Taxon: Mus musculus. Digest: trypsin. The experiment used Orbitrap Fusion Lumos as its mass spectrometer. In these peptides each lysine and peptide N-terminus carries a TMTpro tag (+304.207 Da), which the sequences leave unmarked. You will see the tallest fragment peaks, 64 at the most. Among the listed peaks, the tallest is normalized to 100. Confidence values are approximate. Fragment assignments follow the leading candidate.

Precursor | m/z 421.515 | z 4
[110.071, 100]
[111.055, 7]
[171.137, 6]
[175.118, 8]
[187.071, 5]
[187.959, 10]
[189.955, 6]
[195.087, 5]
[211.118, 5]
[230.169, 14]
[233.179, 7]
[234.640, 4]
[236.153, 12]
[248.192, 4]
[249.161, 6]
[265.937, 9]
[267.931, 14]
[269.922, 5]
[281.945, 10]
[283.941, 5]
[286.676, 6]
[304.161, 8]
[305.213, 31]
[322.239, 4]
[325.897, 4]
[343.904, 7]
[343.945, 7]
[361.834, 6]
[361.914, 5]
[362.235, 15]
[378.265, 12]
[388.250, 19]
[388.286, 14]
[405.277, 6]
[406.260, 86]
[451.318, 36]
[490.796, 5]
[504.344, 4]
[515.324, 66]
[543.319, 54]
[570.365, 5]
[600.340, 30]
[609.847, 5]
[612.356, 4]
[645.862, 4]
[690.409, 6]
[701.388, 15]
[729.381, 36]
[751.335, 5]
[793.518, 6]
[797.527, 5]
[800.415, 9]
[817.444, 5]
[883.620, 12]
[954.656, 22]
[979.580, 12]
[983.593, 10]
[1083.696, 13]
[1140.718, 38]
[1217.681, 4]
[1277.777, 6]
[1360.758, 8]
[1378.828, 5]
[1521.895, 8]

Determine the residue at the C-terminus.
Lysine (K)

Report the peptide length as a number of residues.
The peptide is 7 residues long.

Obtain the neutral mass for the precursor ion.
Neutral mass = 4 × (m/z − 1.00728) = 1682.031 Da.

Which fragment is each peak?
110.071: imm. H
187.071: internal GE
195.087: internal HG
305.213: tag ion
378.265: a(1)
406.260: b(1)
451.318: y(1)
504.344: internal AK
515.324: a(2)
543.319: b(2)
600.340: b(3)
690.409: internal GEAK
701.388: a(4)
729.381: b(4)
800.415: b(5)
883.620: y(2)
954.656: y(3)
1083.696: y(4)
1140.718: y(5)
1277.777: y(6)

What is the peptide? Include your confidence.
THGEAKK
How sure: confident, 99%

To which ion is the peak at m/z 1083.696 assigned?
m/z 1083.696 is labelled y(4), which refers to the last 4 residues (EAKK), charge 1+.

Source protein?
Nucleolin (Ncl, P09405), residues 10 to 16.

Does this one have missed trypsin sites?
Yes, 1; the enzyme did not cut after K6.

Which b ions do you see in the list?
b1, b2, b3, b4 and b5.